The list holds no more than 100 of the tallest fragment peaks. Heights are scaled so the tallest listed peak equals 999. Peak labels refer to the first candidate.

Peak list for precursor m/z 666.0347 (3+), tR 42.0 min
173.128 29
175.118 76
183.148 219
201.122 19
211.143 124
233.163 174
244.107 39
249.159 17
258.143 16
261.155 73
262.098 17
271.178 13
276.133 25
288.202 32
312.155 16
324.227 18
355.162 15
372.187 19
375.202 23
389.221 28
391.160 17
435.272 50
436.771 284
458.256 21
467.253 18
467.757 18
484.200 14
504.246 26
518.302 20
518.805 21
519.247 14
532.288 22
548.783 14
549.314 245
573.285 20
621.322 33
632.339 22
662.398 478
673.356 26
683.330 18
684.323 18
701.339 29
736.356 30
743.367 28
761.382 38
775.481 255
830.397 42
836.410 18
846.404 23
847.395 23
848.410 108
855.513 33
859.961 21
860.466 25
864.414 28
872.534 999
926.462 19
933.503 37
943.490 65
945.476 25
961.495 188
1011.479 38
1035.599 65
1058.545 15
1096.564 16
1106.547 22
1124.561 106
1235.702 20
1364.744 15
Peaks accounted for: 175.118 (y1 +R), 288.202 (y2 +L), 435.272 (y3 +F), 549.314 (y4 +N), 662.398 (y5 +L), 775.481 (y6 +L), 872.534 (y7 +P), 436.771 (y7++), 1035.599 (y8 +Y), 518.302 (y8++), 1235.702 (y10 +SL), 1364.744 (y11 +E), 261.155 (b2 +LF), 389.221 (b3 +Q), 504.246 (b4 +D), 632.339 (b5 +K), 761.382 (b6 +E), 848.410 (b7 +S), 961.495 (b8 +L), 1124.561 (b9 +Y), 271.178 (y2-NH3), 532.288 (y4-NH3), 855.513 (y7-NH3), 859.961 (y14-NH3++), 933.503 (y15-NH3++), 372.187 (b3-NH3), 743.367 (b6-H2O), 830.397 (b7-H2O), 943.490 (b8-H2O), 1106.547 (b9-H2O), 233.163 (a2), 1096.564 (a9), 173.128 (int SL-CO), 183.148 (int PL-CO), 201.122 (int SL), 211.143 (int PL), 258.143 (int KE), 276.133 (int FQ), 324.227 (int PLL), 375.202 (int LNF), 391.160 (int FQD), 518.805 (y8++ 13C), 860.466 (y14-NH3++ 13C)
Peptide matches:
* LFQDKESLYPLLNFLR: 0.99
Modifications: none
Molecular formula: C95H146N22O25
Explained intensity: 88%
Bonds covered: 14 of 15
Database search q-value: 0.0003
Measured neutral mass: 1995.082 Da

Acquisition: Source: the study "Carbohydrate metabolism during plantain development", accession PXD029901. This one is from Musa AAB Group. Sample details: material: fruit pulp; extract: phenol extraction, ammonium acetate precipitation, tryptic digest. Digestion protease: trypsin. What were the spectra measured on? Q Exactive.